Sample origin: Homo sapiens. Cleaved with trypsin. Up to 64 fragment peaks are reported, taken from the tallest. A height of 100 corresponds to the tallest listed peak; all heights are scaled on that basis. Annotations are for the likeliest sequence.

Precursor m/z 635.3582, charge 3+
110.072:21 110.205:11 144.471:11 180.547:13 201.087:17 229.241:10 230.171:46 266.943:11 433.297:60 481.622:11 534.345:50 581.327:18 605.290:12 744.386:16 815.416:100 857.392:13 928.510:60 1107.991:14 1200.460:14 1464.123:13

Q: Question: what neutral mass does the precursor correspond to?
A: 1903.053 Da, obtained as 3 × (m/z − 1.00728).

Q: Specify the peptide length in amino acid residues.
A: A total of 13 residues.

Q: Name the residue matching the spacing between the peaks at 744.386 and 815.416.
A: The residue matching the gap of 71.030 is alanine (A), residue mass 71.037.

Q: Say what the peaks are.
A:
imm H	110.072
internal-AE	201.087
cleaved tag	230.171
y2	433.297
y3	534.345
b3	581.327
b4	744.386
b5	815.416
b6	928.510

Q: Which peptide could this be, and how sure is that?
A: [+229.1629]-HVDYALIAEETGK[+229.1629] (99%)

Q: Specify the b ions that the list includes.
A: b3, b4, b5 and b6.

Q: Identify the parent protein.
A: Acyl-CoA dehydrogenase family member 11 (ACAD11, Q709F0), residues 446 to 458.